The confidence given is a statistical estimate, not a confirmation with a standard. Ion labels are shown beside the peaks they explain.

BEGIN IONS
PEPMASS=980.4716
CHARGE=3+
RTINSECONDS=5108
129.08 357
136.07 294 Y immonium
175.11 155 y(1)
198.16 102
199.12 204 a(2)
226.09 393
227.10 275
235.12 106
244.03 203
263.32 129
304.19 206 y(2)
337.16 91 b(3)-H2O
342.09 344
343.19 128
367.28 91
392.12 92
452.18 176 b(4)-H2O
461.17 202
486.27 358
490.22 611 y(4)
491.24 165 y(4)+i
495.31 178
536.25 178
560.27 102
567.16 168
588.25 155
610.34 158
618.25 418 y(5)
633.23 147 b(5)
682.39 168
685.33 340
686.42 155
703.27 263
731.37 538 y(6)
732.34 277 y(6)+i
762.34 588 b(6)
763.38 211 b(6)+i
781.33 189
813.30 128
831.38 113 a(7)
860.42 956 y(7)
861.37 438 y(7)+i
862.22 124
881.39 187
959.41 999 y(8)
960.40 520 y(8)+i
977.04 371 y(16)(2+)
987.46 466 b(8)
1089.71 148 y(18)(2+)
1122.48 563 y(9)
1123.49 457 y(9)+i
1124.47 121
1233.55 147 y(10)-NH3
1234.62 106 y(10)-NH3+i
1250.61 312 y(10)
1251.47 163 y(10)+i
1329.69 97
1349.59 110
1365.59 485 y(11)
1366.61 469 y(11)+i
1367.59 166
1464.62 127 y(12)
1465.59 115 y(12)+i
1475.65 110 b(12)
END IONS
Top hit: LLKDYEPQPEDFVDQYVELQGEER
Posterior probability: 0.99
Matched intensity: 66%
Cleavages seen: 14 of 23
Observed mass: 2938.393 Da

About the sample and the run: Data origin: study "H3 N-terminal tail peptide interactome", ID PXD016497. Organism(s): Xenopus laevis. Experimental condition: material: egg extract; extract: biotinylated H3.3 N-terminal tail peptide pull-down, streptavidin beads. The enzyme used for digestion was trypsin. Instrument = Orbitrap Fusion; fragmentation = HCD. MS2 resolution: low (0.5 m/z tolerance).